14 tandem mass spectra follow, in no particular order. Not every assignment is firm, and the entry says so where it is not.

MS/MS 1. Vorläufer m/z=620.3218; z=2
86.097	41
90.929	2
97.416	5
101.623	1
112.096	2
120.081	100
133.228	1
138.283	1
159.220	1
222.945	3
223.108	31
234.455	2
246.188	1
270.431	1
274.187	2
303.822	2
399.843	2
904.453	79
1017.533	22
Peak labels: y2 +FG = 223.108 | b8 = 904.453 | b9 +L = 1017.533 | Imm-L/I = 86.097 | Imm-F = 120.081
Peptide call: VFRDLSADLFG
Match confidence: tentative, 60%
Observed mass: 1238.629 Da

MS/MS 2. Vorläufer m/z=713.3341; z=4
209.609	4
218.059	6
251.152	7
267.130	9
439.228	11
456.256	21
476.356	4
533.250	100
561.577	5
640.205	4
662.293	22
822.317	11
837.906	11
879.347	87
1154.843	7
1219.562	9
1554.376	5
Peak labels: y4 = 533.250 | y4^2 = 267.130 | y5 +E = 662.293 | y6 +C[Carbamidomethyl] = 822.317 | y7 +G = 879.347 | b4 = 456.256 | b14^2 = 837.906 | b4-NH3 = 439.228 | int GC[Carbamidomethyl] = 218.059 | int LH = 251.152
Peptide call: KNNVPYNKLHDMGYPSIGC[Carbamidomethyl]EPC[Carbamidomethyl]TR
Match confidence: good, 90%
Molecular formula: C121H188N36O38S3 | Calculated mass: 2849.3047 Da | Observed mass: 2849.307 Da | Order taken from the database: K1-V4, P5-Y14, P15-I17, P21-R24

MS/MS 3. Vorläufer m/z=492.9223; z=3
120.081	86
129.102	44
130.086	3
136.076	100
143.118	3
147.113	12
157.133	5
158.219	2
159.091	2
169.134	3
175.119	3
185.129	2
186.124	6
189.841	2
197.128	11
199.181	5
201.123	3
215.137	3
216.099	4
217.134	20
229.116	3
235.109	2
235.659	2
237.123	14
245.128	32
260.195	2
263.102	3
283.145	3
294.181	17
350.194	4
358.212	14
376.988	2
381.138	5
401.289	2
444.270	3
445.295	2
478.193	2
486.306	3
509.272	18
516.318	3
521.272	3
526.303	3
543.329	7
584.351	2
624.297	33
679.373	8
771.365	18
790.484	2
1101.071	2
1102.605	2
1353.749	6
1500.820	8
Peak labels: y1 +K = 147.113 | y2 +F = 294.181 | y4 +SQ = 509.272 | y5 +D = 624.297 | y6 +F = 771.365 | b2 +GK = 186.124 | b5 +PFL = 543.329 | y1-H2O = 129.102 | y1-NH3 = 130.086 | b5-NH3 = 526.303 | int SQ = 216.099 | int PF-CO = 217.134 | int FD-CO = 235.109 | int PF = 245.128 | int FD = 263.102 | int PFL = 358.212 | int FDSQ = 478.193 | int KPFL = 486.306 | Imm-F = 120.081 | Imm-Y = 136.076
Peptide call: GKPFLYFDSQFK
Match confidence: firm, 99%
Molecular formula: C73H101N15O18 | Calculated mass: 1475.7449 Da | Observed mass: 1475.745 Da | Order taken from the database: G1-K2, P3-L5, S9-Q10

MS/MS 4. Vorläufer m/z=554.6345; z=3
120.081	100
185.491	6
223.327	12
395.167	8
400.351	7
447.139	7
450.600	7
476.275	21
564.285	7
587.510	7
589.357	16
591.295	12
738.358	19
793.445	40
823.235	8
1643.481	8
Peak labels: y4 = 476.275 | y5 +L = 589.357 | y7 +GF = 793.445 | b3 +EHQ = 395.167 | b5-H2O = 591.295 | b6-H2O = 738.358 | Imm-F = 120.081
Peptide call: EHQITFLGFLSEIK
Match confidence: good, 90%
Molecular formula: C78H120N18O22 | Calculated mass: 1660.8825 Da | Observed mass: 1660.882 Da | Order taken from the database: E1-Q3, I4-L7, G8-F9, S11-K14

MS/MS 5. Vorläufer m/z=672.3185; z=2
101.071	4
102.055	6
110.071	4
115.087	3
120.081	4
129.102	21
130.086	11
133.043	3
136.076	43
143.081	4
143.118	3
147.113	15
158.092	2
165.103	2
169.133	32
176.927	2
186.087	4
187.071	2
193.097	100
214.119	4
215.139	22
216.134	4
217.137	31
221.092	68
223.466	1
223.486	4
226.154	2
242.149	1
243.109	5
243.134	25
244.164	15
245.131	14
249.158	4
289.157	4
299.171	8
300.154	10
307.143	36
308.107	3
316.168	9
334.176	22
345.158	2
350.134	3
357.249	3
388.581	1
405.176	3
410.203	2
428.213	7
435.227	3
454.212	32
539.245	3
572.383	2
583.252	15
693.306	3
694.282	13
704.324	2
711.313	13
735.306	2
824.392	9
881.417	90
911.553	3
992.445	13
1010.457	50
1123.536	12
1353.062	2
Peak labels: y1 +K = 147.113 | y2 +C[Carbamidomethyl] = 307.143 | y3 +F = 454.212 | y4 +E = 583.252 | y5 +Q = 711.313 | y6 +L = 824.392 | y7 +G = 881.417 | y8 +E = 1010.457 | y9 +L = 1123.536 | b2 +GY = 221.092 | b3 +L = 334.176 | y1-H2O = 129.102 | y1-NH3 = 130.086 | y5-H2O = 693.306 | y5-NH3 = 694.282 | y8-H2O = 992.445 | b3-H2O = 316.168 | a2 = 193.097 | int EG = 187.071 | int LE-CO = 215.139 | int LQ = 242.149 | int LE = 243.134 | int GLQ = 299.171 | int LEG = 300.154 | int FC[Carbamidomethyl] = 308.107 | int QEF = 405.176 | int EGLQ = 428.213 | Imm-Q = 101.071 | Imm-E = 102.055 | Imm-F = 120.081 | Imm-C(cam) = 133.043 | Imm-Y = 136.076
Peptide call: GYLEGLQEFC[Carbamidomethyl]K
Match confidence: firm, 99%
Molecular formula: C60H90N14O19S | Calculated mass: 1342.6227 Da | Observed mass: 1342.622 Da | Order taken from the database: G1-Y2

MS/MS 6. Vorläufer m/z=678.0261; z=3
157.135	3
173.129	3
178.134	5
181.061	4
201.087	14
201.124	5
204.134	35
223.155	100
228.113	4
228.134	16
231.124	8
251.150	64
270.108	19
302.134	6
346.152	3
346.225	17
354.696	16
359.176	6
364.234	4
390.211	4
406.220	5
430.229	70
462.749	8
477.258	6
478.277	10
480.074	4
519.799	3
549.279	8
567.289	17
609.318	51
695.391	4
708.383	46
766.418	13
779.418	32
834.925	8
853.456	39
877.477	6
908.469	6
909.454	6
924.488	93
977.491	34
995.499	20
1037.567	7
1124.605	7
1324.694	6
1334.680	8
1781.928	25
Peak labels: y2 +GK = 204.134 | y4 +PE = 430.229 | y5 +H = 567.289 | y6 +K = 695.391 | y7 +A = 766.418 | y8 +S = 853.456 | y9 +A = 924.488 | y9^2 = 462.749 | y10 +I = 1037.567 | y11 +S = 1124.605 | y13 +AE = 1324.694 | y16^2 +NMV = 834.925 | y17 +I = 1781.928 | b2 +HI = 251.150 | b3 +I = 364.234 | b4 +N = 478.277 | b5 +M = 609.318 | b6 +V = 708.383 | b6^2 = 354.696 | b7 +A = 779.418 | b7^2 = 390.211 | b8 +E = 908.469 | b9 +S = 995.499 | y5-H2O = 549.279 | b3-H2O = 346.225 | b9-H2O = 977.491 | a2 = 223.155 | int SI-CO = 173.129 | int AE = 201.087 | int SI = 201.124 | int IN = 228.134 | int INM = 359.176
Peptide call: HIINMVAESIASAKHPEGK
Match confidence: firm, 99%
Molecular formula: C88H146N26O27S | Calculated mass: 2031.0571 Da | Observed mass: 2031.056 Da | Order taken from the database: H1-I2, P16-E17, G18-K19

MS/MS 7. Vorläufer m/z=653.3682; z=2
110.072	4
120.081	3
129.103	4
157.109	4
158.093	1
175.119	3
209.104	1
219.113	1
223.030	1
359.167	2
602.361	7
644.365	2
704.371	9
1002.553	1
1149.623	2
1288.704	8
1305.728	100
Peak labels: y1 +R = 175.119 | y6 = 602.361 | y10 = 1002.553 | y11 +F = 1149.623 | b6 = 704.371 | y1-H2O = 157.109 | y1-NH3 = 158.093 | y4-NH3 = 359.167 | precursor-H2O^2 = 644.365 | precursor = 1305.728 | Imm-F = 120.081
Peptide call: RFATLDILSGGR
Match confidence: good, 90%
Molecular formula: C57H96N18O17 | Calculated mass: 1304.7201 Da | Observed mass: 1304.722 Da | Order taken from the database: A3-D6, I7-G11

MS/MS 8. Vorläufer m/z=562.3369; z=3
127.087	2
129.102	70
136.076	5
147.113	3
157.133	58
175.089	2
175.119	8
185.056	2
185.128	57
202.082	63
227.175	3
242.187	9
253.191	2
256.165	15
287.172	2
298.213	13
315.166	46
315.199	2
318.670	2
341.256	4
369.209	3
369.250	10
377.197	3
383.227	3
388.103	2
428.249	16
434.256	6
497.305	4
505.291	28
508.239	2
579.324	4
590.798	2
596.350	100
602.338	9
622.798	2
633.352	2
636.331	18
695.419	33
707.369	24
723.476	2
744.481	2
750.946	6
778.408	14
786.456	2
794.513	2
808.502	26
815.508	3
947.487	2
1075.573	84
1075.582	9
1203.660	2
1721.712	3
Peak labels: y1 +K = 147.113 | y3 +MR = 434.256 | y4 +A = 505.291 | y5 +M = 636.331 | y5^2 = 318.670 | y6 +A = 707.369 | y7 +A = 778.408 | y10 +PSL = 1075.573 | y11 +K = 1203.660 | y11^2 = 602.338 | y14^2 +LAI = 750.946 | y15^2 +A = 786.456 | b2 +LA = 185.128 | b3 +L = 298.213 | b4 +A = 369.250 | b8 = 794.513 | y1-H2O = 129.102 | a2 = 157.133 | a4 = 341.256 | int IK = 242.187 | int ALA = 256.165
Peptide call: LALAIKPSLAAMAMRK
Match confidence: firm, 99%
Molecular formula: C75H137N21O18S2 | Calculated mass: 1683.9892 Da | Observed mass: 1683.989 Da | Order taken from the database: P7-S8, M14-R15

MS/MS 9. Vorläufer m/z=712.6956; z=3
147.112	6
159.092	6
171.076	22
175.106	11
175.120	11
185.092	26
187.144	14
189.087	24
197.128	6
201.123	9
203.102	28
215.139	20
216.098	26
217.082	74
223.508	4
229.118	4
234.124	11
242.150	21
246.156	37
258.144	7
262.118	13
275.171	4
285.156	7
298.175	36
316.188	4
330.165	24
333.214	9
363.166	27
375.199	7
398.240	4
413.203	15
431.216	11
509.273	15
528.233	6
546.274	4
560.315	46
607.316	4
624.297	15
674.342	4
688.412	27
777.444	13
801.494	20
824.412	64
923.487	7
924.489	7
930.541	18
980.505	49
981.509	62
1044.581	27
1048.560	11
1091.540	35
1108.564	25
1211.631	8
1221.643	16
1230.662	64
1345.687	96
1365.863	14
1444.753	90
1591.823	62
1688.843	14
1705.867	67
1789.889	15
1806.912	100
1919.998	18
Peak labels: y1 +R = 175.120 | y2 +A = 246.156 | y3 +E = 375.199 | y5 +GK = 560.315 | y6 +K = 688.412 | y7 +L = 801.494 | y8 +E = 930.541 | y9 +N = 1044.581 | y10 +W = 1230.662 | y11 +D = 1345.687 | y12 +V = 1444.753 | y13 +F = 1591.823 | y14 +N = 1705.867 | y15 +T = 1806.912 | y16 +I = 1919.998 | b2 +TD = 217.082 | b3 +I = 330.165 | b4 +T = 431.216 | y10-NH3^2 = 607.316 | y14-NH3 = 1688.843 | y15-NH3 = 1789.889 | b4-H2O = 413.203 | b5-NH3 = 528.233 | a2 = 189.087 | int IT-CO = 187.144 | int IT-H2O = 197.128 | int DI-CO = 201.123 | int IT = 215.139 | int TN = 216.098 | int DI = 229.118 | int NF-CO = 234.124 | int KE = 258.144 | int NF = 262.118 | int TNF = 363.166 | Imm-W = 159.092
Peptide call: TDITNFVDWNELKGKEAR
Match confidence: firm, 99%
Molecular formula: C94H146N26O31 | Calculated mass: 2135.0647 Da | Observed mass: 2135.065 Da | Order taken from the database: T1-D2, G14-K15

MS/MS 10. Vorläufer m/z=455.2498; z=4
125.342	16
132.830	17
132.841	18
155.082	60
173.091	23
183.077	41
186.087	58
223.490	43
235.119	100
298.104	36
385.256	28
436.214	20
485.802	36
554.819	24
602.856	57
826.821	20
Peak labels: y3 +IPR = 385.256 | y8^2 = 485.802 | y10^2 +PH = 602.856 | b2-H2O = 183.077 | a2 = 173.091
Peptide call: EAGQEVPHVHVHIIPR
Match confidence: tentative, 60%
Observed mass: 1816.970 Da

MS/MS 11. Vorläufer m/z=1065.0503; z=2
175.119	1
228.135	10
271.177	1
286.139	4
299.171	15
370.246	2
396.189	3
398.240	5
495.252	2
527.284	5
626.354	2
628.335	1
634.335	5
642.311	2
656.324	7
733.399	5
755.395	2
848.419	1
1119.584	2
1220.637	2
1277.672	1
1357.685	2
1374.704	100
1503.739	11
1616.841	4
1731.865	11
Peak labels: y1 +R = 175.119 | y6 = 634.335 | y7 +V = 733.399 | y8 +D = 848.419 | y11 +SAL = 1119.584 | y12 +T = 1220.637 | y13 +G = 1277.672 | y14 +P = 1374.704 | y15 +E = 1503.739 | y16 +L = 1616.841 | y17 +D = 1731.865 | b3 +GAV = 228.135 | b4 +A = 299.171 | b5 +V = 398.240 | b7 +DL = 626.354 | b8 +E = 755.395 | y14-NH3 = 1357.685 | b6-H2O = 495.252 | a4 = 271.177 | a5 = 370.246 | int AVD = 286.139 | int PGTSAL = 527.284
Peptide call: GAVAVDLEPGTSALDVASAMVR
Match confidence: firm, 99%
Molecular formula: C90H153N25O32S | Calculated mass: 2128.0834 Da | Observed mass: 2128.086 Da | Order taken from the database: G1-V3, S12-L14, A17-V21

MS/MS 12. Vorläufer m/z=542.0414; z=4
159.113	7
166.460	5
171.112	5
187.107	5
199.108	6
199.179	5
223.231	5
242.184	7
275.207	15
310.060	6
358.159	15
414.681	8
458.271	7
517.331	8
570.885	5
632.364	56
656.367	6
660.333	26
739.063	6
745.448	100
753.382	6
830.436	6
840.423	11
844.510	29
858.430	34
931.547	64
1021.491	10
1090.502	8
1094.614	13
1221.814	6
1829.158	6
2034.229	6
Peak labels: y2 +KK = 275.207 | y4 +EL = 517.331 | y5 +D = 632.364 | y6 +I = 745.448 | y7 +V = 844.510 | y8 +S = 931.547 | y9 +Y = 1094.614 | int VS-CO = 159.113 | int PT-CO = 171.112 | int VS = 187.107 | int PT = 199.108 | int LK = 242.184 | int IDE = 358.159 | int TRLS = 458.271
Peptide call: GGVSDTRLSPTYSVIDELKK
Match confidence: good, 90%
Molecular formula: C94H157N25O33 | Calculated mass: 2164.1376 Da | Observed mass: 2164.136 Da | Order taken from the database: G1-T11, E17-L18

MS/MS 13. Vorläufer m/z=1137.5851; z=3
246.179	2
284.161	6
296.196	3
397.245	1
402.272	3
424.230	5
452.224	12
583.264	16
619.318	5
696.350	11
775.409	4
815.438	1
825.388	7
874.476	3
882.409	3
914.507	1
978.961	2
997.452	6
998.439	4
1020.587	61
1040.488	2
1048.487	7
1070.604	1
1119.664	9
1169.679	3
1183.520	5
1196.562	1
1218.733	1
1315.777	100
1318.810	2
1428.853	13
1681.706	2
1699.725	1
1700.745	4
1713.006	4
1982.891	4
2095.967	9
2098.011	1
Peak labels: y2 +VK = 246.179 | y4 +GV = 402.272 | y10 = 1020.587 | y11 +V = 1119.664 | y12 +V = 1218.733 | y13 +P = 1315.777 | y14 +L = 1428.853 | b4 = 452.224 | b5 +M = 583.264 | b6 +I = 696.350 | b7 +E = 825.388 | b8 +G = 882.409 | b9 +D = 997.452 | b10 +W = 1183.520 | b15 = 1699.725 | b18 +PSV = 1982.891 | b19 +L = 2095.967 | b19^2 = 1048.487 | b15-H2O = 1681.706 | a4 = 424.230 | int PSV = 284.161 | int PVV = 296.196 | int PSVL = 397.245 | int PGHEVV = 619.318
Peptide call: SNLHMIEGDWKDEGSPSVLPVVPGHEVVGVVK
Match confidence: good, 90%
Molecular formula: C152H240N40O47S | Calculated mass: 3409.7340 Da | Observed mass: 3409.733 Da | Order taken from the database: S1-H4, K11-S15, P16-V18, P23-V28, G29-V30, V31-K32

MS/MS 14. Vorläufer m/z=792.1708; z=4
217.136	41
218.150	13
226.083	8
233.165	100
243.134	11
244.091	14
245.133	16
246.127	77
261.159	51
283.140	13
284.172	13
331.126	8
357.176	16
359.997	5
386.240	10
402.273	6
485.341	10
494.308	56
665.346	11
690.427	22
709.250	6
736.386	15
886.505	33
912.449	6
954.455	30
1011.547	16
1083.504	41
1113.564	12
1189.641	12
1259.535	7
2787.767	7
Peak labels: y2 +AK = 218.150 | y4 +AL = 402.273 | y9 = 886.505 | y12 +GFV = 1189.641
Peptide call: GMPLDKDVNLEKLADISHGFVGADLQALAK
Match confidence: tentative, 60%
Observed mass: 3164.654 Da

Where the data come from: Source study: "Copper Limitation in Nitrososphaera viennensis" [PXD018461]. Sampled organism(s): Nitrososphaera viennensis EN76. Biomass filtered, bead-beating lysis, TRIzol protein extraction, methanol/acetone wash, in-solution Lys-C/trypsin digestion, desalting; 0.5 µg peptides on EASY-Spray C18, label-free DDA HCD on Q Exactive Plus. The sample was digested using trypsin. For these measurements the instrument was Q Exactive Plus. Note that fragments of known charge are reported as if singly charged.